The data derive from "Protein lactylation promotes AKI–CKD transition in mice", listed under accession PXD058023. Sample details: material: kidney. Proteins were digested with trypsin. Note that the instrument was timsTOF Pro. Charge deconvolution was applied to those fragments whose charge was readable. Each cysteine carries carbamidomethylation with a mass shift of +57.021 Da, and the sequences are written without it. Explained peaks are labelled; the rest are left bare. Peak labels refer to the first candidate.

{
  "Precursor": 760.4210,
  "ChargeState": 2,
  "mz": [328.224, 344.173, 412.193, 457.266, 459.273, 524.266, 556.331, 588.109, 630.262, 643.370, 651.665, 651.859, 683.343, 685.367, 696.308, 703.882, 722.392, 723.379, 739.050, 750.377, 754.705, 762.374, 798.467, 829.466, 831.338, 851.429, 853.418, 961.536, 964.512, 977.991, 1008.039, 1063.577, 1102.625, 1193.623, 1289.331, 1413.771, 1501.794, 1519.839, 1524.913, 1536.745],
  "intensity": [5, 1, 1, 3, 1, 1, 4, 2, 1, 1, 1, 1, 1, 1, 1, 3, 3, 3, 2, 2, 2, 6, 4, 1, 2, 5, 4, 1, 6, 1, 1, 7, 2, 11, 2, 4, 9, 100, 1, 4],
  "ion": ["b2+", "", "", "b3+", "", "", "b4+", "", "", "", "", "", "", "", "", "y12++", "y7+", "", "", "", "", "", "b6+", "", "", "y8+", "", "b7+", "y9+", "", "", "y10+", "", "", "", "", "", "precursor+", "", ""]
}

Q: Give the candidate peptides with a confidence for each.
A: LK(hib)EVLEYNALGGK
Confidence in the match: 0.90
Alternatives: none close

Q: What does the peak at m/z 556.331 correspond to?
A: Identity of m/z 556.331: b4+ - the first 4 residues (LKEV), charge 1+.

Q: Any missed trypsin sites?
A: No.

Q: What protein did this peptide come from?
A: Farnesyl pyrophosphate synthase (Fdps, Q920E5), residues 45 to 57.